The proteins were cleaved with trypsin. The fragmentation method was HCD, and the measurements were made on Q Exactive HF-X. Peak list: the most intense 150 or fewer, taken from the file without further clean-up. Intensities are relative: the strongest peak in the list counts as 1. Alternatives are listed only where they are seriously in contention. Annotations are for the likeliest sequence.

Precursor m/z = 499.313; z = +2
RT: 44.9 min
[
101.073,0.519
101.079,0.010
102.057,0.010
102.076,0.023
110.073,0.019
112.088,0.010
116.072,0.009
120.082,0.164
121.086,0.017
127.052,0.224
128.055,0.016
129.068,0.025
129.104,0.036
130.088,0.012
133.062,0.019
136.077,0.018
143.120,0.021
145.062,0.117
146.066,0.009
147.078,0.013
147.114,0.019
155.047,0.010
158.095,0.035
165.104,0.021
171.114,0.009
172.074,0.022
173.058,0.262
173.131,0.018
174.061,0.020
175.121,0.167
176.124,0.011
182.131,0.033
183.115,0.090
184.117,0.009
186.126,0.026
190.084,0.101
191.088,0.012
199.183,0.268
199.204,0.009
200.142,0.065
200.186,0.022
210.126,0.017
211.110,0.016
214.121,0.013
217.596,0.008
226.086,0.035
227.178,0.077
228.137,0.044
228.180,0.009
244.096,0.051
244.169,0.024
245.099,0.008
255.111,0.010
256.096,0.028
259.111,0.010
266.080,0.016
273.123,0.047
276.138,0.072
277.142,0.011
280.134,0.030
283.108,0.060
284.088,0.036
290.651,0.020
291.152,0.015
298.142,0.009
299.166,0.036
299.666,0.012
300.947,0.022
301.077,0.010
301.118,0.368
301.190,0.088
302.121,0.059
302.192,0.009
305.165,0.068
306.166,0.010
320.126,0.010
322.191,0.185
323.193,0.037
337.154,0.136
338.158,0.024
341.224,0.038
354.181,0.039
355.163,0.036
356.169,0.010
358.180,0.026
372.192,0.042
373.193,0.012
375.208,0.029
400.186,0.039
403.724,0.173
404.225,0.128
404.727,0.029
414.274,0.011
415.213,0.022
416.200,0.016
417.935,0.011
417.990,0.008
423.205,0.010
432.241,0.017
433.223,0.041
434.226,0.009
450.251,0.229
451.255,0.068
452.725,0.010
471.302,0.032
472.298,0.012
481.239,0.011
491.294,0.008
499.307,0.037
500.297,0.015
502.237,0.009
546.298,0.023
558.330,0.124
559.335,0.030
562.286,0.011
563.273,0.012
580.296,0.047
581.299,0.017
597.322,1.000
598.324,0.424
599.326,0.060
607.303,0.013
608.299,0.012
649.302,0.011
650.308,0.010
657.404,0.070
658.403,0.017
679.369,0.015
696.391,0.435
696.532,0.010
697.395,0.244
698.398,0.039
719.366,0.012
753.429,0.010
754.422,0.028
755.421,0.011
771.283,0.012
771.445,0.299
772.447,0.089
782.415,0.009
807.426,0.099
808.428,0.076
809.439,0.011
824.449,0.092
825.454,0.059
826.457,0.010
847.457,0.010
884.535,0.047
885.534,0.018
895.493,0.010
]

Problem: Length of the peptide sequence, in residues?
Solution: 10 residues in total.

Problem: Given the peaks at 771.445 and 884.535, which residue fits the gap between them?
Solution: The separation is 113.090, consistent with leucine or isoleucine (L/I) at residue mass 113.084.

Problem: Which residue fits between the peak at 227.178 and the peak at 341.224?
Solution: The gap amounts to 114.046; the matching residue is asparagine (N) at residue mass 114.043.

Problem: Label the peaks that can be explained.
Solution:
- y1, 147.114
- y2, 244.169
- y3, 301.190
- y4, 414.274
- y5, 471.302
- y6, 558.330
- y7, 657.404
- y8, 771.445
- y9, 884.535
- b2, 227.178
- b3, 341.224
- y1-H2O, 129.104
- y1-NH3, 130.088
- y8-H2O, 753.429
- y8-NH3, 754.422
- a2, 199.183
- a2 M+1, 200.186
- b2 M+1, 228.180
- y3 M+1, 302.192
- y6 M+1, 559.335
- y7 M+1, 658.403
- y8-NH3 M+1, 755.421
- y8 M+1, 772.447
- y9 M+1, 885.534

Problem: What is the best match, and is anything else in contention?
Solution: LLNVSGIGPK, 0.99
Further peaks fit a co-eluting peptide: GDQVFQFR [z=2] - b2 173.058, y1 175.121, b3 301.118, y2 322.191, b4 400.186, y3 450.251, y4 597.322, y5 696.391, y6 824.449